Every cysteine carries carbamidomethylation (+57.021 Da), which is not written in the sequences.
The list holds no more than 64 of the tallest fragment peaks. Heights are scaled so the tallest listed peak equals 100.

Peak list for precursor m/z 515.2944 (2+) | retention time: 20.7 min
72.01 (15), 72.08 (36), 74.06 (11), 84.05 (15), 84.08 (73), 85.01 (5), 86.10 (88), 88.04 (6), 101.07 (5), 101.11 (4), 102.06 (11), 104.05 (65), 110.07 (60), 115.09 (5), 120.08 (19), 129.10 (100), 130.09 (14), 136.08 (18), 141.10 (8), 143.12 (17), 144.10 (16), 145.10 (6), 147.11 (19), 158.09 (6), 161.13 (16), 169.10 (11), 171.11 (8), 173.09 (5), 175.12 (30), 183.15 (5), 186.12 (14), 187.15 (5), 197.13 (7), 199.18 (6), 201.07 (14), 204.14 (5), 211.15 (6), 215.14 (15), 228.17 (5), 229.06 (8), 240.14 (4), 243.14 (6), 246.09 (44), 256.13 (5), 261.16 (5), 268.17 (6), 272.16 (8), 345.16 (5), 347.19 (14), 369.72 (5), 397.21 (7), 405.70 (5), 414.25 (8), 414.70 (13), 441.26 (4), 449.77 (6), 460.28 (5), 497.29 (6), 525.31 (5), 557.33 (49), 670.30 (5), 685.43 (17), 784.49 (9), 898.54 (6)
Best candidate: MNVKPLGE[+14.0157]K, probability 85%
PTMs: methylation on E8 | Mass error: +5.2 ppm | Matched intensity: 56% | Bonds covered: 7 of 8 | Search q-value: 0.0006 | Organism: Kuenenia stuttgartiensis | Residues the ladder does not order: G7-E8
Fragment assignments: 147.11: y1 +K | 347.19: y3 +GE[+14.0157] | 460.28: y4 +L | 557.33: y5 +P | 685.43: y6 +K | 784.49: y7 +V | 898.54: y8 +N | 449.77: y8^2 | 246.09: b2 +MN | 345.16: b3 +V | 129.10: y1-18 | 130.09: y1-17 | 272.16: y2-18 | 441.26: y8-17^2 | 229.06: b2-17 | 268.17: int. PLG | 72.08: immonium V | 84.08: immonium K-17 | 86.10: immonium L/I | 101.11: immonium K | 104.05: immonium M

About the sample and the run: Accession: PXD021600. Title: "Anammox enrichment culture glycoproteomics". The study covers Candidatus Kuenenia stuttgartensis and Candidatus Brocadia sapporoensis. Experimental condition: material: enrichment culture biomass. Proteins were cut into peptides with trypsin. Run on Q Exactive, fragmented with HCD.